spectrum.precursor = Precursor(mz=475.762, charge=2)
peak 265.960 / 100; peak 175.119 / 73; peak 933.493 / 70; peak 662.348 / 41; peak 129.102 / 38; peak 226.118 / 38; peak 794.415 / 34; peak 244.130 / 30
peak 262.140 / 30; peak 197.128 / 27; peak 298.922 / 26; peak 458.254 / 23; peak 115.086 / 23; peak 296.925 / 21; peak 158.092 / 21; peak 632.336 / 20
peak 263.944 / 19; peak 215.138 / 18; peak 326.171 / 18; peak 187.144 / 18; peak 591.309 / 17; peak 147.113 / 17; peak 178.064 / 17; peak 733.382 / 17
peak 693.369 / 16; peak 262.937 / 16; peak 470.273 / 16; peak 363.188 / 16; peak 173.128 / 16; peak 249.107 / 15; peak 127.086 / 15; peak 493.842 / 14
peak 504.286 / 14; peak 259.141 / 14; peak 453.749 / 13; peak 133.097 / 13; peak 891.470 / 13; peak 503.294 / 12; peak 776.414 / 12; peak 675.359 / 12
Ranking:
- RTFVNGTR, probability 0.99
Molecular formula: C40H67N15O12
Calculated monoisotopic mass: 949.5094 Da
Observed mass: 949.509 Da
Residues whose order the peaks leave open: F3-G6
What each peak is: 158.092 is y1-NH3, 175.119 is y1, 259.141 is y2-NH3, 675.359 is b6, 693.369 is y6, 794.415 is y7

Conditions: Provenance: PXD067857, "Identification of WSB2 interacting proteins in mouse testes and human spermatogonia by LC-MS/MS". The study covers Homo sapiens and Mus musculus. Sample details: material: testis lysate; treatment: anti-WSB2 pull-down. The digesting enzyme was trypsin. MS instrument: Orbitrap Fusion Lumos. Fragment peaks have been charge-reduced to 1+ wherever their charge could be determined.